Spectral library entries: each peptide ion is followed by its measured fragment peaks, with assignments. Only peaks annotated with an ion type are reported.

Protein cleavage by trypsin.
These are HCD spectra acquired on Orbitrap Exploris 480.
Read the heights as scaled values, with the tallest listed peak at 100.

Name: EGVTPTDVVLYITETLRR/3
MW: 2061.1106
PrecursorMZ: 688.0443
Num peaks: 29
169.061 9 b2-H2O
171.113 5 TP-CO internal
173.129 5 VT-CO internal
175.119 11 y1
187.071 16 b2
199.108 4 TP internal
201.123 8 VT internal
258.145 5 a3
268.129 7 b3-H2O
286.139 6 b3
314.134 7 PTD internal
369.177 14 b4-H2O
413.200 5 PTDV internal
512.271 3 PTDVV internal
582.840 6 y9 2+
625.358 3 PTDVVL internal
632.375 9 y10 2+
681.909 18 y11 2+
739.422 15 y12 2+
758.419 3 y6-NH3
789.946 26 y13 2+
829.472 6 y14-H2O 2+
838.472 100 y14 2+
871.497 3 y7-NH3
880.489 3 y15-NH3 2+
888.998 24 y15 2+
1034.553 4 y8-NH3
1051.599 3 y8
1147.655 5 y9-NH3
Confidence: near certain, 99%

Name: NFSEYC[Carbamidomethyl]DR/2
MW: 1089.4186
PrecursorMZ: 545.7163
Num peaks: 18
120.081 58 Imm-F
136.076 11 Imm-Y
158.092 8 y1-NH3
175.119 52 y1
234.123 72 a2
245.092 9 b2-NH3
262.118 13 b2
290.147 4 y2
331.140 4 b3-H2O
433.149 5 y3-NH3
450.176 12 y3
613.239 31 y4
724.271 5 y5-H2O
742.282 25 y5
811.304 5 y6-H2O
812.295 4 y6-NH3
829.314 100 y6
976.376 4 y7
Confidence: near certain, 99%

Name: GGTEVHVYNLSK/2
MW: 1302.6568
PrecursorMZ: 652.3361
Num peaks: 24
129.102 75 y1-H2O
130.086 47 y1-NH3
136.076 21 Imm-Y
147.113 84 y1
198.087 30 b3-H2O
216.098 31 b3
216.134 20 y2-H2O
234.145 85 y2
237.134 26 VH internal
327.130 60 b4-H2O
345.140 36 b4
347.229 18 y3
430.735 33 y7 2+
461.274 19 y4
553.272 21 a6
581.268 44 b6
624.335 61 y5
680.336 40 b7
723.404 49 y6
843.405 30 b8
860.462 100 y7
957.444 54 b9
959.532 29 y8
1070.528 31 b10
Confidence: near certain, 99%

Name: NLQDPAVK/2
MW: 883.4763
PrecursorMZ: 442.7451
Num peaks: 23
129.102 9 y1-H2O
130.086 8 y1-NH3
141.103 8 PA-CO internal
147.113 17 y1
169.098 9 PA internal
200.139 100 a2
211.108 4 b2-NH3
228.134 14 b2
242.150 3 LQ internal
244.094 5 QD internal
246.182 13 y2
268.166 11 PAV internal
284.124 6 DPA internal
317.219 3 y3
377.212 2 y7-NH3 2+
383.195 3 DPAV internal
412.180 5 QDPA internal
414.271 81 y4
529.297 17 y5
639.344 9 y6-H2O
640.332 23 y6-NH3
657.356 35 y6
770.449 5 y7
Confidence: near certain, 99%